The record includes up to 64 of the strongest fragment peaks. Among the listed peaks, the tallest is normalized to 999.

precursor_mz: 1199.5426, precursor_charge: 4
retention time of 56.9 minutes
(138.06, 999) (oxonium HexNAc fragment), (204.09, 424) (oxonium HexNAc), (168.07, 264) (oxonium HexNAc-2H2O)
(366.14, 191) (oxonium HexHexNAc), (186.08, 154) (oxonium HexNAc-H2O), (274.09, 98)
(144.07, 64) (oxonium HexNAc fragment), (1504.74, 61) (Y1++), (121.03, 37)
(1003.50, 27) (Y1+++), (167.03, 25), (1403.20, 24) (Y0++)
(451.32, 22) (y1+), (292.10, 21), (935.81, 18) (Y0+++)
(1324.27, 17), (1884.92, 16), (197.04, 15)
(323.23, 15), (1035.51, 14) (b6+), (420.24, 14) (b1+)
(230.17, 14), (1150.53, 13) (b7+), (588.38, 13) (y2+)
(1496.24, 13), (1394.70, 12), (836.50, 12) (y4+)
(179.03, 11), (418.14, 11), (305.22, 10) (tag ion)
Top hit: (+304.21)-DQC(+57.02)IVDDITYNVNDTFHK(+304.21) with an N-glycan of about 1988 Da, composition not settled, taking the precursor as the M+2 isotope peak [0.90]

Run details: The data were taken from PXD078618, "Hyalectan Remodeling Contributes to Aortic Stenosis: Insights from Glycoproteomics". Material from Homo sapiens was analysed. Sample conditions: material: aortic valve leaflet; extract: guanidine HCl extract, glycopeptide enriched (HILIC-Z); multiplexed groups: control valve, noncalcified and calcified regions of diseased valve, pooled reference. Proteins were subjected to digestion with trypsin. How were the spectra acquired? On Orbitrap Ascend, using HCD.